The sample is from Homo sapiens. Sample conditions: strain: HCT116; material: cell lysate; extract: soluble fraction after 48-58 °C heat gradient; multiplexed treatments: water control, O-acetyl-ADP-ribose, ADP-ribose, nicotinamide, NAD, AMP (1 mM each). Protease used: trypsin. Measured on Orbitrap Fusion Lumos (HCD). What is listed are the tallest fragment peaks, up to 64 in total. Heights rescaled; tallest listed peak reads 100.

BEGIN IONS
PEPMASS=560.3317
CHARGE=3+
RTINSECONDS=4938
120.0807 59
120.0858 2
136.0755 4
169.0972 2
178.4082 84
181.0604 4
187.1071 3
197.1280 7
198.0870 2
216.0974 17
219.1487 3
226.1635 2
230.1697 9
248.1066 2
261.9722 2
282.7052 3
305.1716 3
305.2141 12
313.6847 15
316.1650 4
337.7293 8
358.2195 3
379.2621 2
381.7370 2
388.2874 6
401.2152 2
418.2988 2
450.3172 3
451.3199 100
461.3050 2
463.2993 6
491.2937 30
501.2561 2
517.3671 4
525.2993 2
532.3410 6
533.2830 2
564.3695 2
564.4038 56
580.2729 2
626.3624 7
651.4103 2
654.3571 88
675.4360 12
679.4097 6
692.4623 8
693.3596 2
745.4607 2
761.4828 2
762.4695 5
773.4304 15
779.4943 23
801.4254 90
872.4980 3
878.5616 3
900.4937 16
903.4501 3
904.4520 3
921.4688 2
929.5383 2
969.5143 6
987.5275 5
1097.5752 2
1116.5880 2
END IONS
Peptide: (+304.21)-WYFVSQLK(+304.21)
Assignment confidence: 0.99
Mods: a TMTpro tag on the N-terminus and a TMTpro tag on K8
Molecular formula: C70[13C]14H125N13[15N]4O18
Monoisotopic mass: 1677.9740 Da
Intensity explained: 74%
Bonds covered: 7 of 7
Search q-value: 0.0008
Protein match: Large ribosomal subunit protein eL20 (RPL18A, Q02543)
Species: Homo sapiens
Annotated peaks: 120.0807 immonium F; 136.0755 immonium Y; 169.0972 int. VS-H2O; 187.1071 int. VS; 198.0870 int. SQ-H2O; 216.0974 int. SQ; 226.1635 y1²⁺; 282.7052 y2²⁺; 305.2141 whole tag; 381.7370 y4-NH3²⁺; 451.3199 y1; 463.2993 a1; 491.2937 b1; 564.4038 y2; 626.3624 a2; 654.3571 b2; 675.4360 y3-NH3; 692.4623 y3; 761.4828 y4-H2O; 762.4695 y4-NH3; 773.4304 a3; 779.4943 y4; 801.4254 b3; 872.4980 a4; 878.5616 y5; 900.4937 b4; 969.5143 b5-H2O; 987.5275 b5; 1097.5752 b6-H2O